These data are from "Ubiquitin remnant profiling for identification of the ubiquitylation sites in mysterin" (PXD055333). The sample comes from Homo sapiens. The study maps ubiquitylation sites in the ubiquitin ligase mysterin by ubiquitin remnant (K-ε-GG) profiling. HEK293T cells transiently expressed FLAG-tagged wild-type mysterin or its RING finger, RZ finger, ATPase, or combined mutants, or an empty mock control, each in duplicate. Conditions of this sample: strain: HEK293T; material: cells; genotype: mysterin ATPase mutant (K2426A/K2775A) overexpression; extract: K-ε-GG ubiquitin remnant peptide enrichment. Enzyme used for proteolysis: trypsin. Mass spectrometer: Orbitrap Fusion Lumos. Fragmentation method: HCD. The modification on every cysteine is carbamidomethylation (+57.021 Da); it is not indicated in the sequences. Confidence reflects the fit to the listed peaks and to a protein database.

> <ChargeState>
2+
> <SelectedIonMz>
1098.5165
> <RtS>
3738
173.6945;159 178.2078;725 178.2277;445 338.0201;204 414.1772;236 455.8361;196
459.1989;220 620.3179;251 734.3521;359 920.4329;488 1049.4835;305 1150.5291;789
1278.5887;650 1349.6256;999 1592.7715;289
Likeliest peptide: GAGGSFQK[GG]AQTEWNTGTWR
How sure: highly likely, 90%
Chemical formula: C95H138N30O31; Mass error: +1.8 ppm; Protein: Secretory carrier-associated membrane protein 4 (SCAMP4, Q969E2); Protein positions: 178-196; Organism: Homo sapiens; Order taken from the database: G1-K8, T15-R19
Fragment ions: y5+ = 620.3179; y6+ +N = 734.3521; y7+ +W = 920.4329; y8+ +E = 1049.4835; y9+ +T = 1150.5291; y10+ +Q = 1278.5887; y11+ +A = 1349.6256; b6-H2O+ = 459.1989